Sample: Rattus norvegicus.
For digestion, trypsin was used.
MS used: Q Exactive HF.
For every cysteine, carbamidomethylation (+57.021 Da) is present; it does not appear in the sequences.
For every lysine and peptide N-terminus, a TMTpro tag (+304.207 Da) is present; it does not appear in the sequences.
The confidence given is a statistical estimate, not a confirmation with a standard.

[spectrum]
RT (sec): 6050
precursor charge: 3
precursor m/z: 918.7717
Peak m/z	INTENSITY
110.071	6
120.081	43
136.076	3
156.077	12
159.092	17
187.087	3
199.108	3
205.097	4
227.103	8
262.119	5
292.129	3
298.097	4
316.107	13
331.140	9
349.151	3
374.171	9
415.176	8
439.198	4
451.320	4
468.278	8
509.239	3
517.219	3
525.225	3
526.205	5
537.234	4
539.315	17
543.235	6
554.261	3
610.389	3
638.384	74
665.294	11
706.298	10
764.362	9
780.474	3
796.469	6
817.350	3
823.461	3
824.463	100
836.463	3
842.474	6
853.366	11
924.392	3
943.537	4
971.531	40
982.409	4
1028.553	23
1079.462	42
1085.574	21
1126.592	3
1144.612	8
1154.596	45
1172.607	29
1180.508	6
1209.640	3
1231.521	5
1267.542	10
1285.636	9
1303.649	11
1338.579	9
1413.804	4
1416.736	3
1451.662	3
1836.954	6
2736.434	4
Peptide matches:
#1 YAVWFGGSMLASTPEFYQVCH, high
Chemical formula: C122[13C]7H181N27[15N]2O34S2
Mass error: -0.4 ppm
Share of listed intensity explained: 91%
Cleavages seen: 20 of 20
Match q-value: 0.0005
Precursor neutral mass: 2753.293 Da
Peak annotations:
ion	m/z
immonium H	110.071
immonium F	120.081
immonium Y	136.076
y1	156.077
immonium W	159.092
internal TP	199.108
internal FG	205.097
internal PE	227.103
internal FGG	262.119
internal YQ	292.129
y2-H2O	298.097
y2	316.107
internal FGGS	349.151
internal PEF	374.171
y3	415.176
internal FYQ	439.198
b1	468.278
y4-H2O	525.225
y4-NH3	526.205
internal PEFY	537.234
b2	539.315
y4	543.235
a3	610.389
b3	638.384
internal PEFYQ	665.294
y5	706.298
internal PEFYQV	764.362
a4	796.469
b4	824.463
y6	853.366
a5	943.537
b5	971.531
y7	982.409
b6	1028.553
y8	1079.462
b7	1085.574
a8	1144.612
b8-H2O	1154.596
b8	1172.607
y9	1180.508
y10	1267.542
b9-H2O	1285.636
b9	1303.649
y11	1338.579
b10	1416.736
y12	1451.662